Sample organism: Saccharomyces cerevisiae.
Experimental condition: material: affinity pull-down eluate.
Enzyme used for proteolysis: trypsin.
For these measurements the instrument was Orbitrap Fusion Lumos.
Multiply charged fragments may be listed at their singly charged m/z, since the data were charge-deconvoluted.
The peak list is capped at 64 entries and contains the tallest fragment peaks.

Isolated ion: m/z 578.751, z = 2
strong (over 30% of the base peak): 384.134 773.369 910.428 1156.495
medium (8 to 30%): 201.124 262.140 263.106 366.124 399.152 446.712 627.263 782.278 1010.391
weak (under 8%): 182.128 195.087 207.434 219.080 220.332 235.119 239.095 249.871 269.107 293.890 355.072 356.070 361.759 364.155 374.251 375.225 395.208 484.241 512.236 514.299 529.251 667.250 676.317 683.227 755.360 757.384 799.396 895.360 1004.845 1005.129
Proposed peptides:
1. DMHPGEDIDK [confident, 99%]
Modified residues: none; Intensity explained: 80%; Bond coverage: 7 of 9; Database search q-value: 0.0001; Taxon: Saccharomyces cerevisiae; Observed mass: 1155.487 Da
Peak assignments: 262.140 y2+, 375.225 y3+, 676.317 y6+, 773.369 y7+, 910.428 y8+, 384.134 b3+, 667.250 b6+, 782.278 b7+, 895.360 b8+, 1010.391 b9+, 755.360 y7-H2O+, 446.712 y8-H2O++, 512.236 y9-H2O++, 366.124 b3-H2O+, 219.080 a2+, 1156.495 precursor+, 235.119 internal HP, 269.107 internal MH, 399.152 internal PGED, 627.263 internal PGEDID